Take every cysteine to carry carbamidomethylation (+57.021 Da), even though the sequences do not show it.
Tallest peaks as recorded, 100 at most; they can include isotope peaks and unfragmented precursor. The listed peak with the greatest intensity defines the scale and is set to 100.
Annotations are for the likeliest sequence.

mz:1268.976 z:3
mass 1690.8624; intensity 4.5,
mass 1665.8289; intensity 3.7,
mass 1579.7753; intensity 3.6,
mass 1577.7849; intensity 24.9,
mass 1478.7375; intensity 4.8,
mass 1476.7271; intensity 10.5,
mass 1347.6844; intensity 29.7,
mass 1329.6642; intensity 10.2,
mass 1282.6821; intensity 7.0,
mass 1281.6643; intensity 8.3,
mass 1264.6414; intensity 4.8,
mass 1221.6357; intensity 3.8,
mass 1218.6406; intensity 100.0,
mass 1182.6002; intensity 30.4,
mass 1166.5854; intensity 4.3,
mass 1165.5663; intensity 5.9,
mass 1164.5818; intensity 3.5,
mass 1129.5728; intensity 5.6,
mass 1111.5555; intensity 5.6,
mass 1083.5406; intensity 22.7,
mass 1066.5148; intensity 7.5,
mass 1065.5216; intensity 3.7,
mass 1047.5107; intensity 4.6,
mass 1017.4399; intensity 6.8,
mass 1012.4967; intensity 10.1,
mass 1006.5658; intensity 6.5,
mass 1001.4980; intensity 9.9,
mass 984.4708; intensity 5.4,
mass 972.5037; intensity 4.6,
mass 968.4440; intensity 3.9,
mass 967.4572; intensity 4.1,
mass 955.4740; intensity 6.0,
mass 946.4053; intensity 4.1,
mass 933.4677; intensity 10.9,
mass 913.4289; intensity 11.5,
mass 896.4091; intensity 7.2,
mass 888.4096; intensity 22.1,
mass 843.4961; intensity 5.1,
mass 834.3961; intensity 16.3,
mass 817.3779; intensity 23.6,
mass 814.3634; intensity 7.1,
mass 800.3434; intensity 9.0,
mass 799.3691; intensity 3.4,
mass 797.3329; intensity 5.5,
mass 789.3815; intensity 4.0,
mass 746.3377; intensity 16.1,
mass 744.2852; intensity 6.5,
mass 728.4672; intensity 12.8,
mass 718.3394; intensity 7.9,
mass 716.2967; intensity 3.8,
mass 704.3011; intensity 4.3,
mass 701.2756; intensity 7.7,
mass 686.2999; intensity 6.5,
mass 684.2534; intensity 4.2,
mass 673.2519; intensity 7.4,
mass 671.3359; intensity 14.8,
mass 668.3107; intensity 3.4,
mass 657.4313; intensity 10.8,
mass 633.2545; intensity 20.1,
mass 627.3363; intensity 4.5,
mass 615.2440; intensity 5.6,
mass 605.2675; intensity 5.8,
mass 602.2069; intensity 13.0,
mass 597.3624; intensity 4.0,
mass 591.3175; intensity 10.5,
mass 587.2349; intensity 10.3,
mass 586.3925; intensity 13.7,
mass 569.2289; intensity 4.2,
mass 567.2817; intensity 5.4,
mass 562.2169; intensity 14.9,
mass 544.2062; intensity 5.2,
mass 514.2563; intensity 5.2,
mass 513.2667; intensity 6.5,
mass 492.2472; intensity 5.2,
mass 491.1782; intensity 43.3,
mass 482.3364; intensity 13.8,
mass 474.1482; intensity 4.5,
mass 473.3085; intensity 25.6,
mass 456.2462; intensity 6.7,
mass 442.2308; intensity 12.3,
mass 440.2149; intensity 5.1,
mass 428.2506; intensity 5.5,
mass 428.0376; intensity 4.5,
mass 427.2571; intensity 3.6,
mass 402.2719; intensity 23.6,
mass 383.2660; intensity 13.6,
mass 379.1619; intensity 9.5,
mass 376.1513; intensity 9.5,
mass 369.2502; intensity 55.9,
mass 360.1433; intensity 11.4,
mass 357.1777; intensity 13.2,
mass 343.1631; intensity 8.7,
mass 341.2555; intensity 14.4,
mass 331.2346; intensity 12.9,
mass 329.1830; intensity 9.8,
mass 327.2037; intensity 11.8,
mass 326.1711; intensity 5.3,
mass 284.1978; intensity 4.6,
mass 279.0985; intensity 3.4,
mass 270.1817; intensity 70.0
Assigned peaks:
- 331.2346: y3 +LKA
- 402.2719: y4 +A
- 473.3085: y5 +A
- 586.3925: y6 +L
- 657.4313: y7 +A
- 728.4672: y8 +A
- 843.4961: y9 +D
- 1006.5658: y10 +Y
- 1218.6406: y12 +PD
- 1347.6844: y13 +E
- 1476.7271: y14 +E
- 1577.7849: y15 +T
- 789.3815: y15^2
- 1690.8624: y16 +I
- 270.1817: b3 +AVV
- 369.2502: b4 +V
- 482.3364: b5 +I
- 597.3624: b6 +D
- 955.4740: b9 +END
- 1083.5406: b10 +Q
- 1182.6002: b11 +V
- 1281.6643: b12 +V
- 1329.6642: y13-18
- 1065.5216: b10-18
- 1066.5148: b10-17
- 1164.5818: b11-18
- 1165.5663: b11-17
- 1264.6414: b12-17
- 341.2555: a4
- 279.0985: internal-DY
- 327.2037: internal-QVV
- 329.1830: internal-SQL
- 343.1631: internal-DQV
- 357.1777: internal-NEI
- 360.1433: internal-TEE
- 376.1513: internal-PDY
- 379.1619: internal-YSQ
- 427.2571: internal-VVID
- 428.2506: internal-SQLV
- 442.2308: internal-DQVV
- 456.2462: internal-LVNE
- 474.1482: internal-DEND
- 491.1782: internal-PDYD
- 492.2472: internal-YSQL
- 562.2169: internal-PDYDA
- 633.2545: internal-PDYDAA
Top hit: AVVVIDENDQVVYSQLVNEITEEPDYDAALAALKA - almost certain, 99%
PTMs: none
Chemical formula: C168H266N40O60
Theoretical neutral mass: 3803.8993 Da
Explained intensity: 65%
Observed mass: 3803.906 Da
Stretches of unproven order: A1-V3, E7-D9, Y13-E19, P24-D25, L33-A35

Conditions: Phosphopeptide enrichment by HAMMOC; proteomics LC-MS/MS processed with MaxQuant. Proteins were subjected to digestion with trypsin.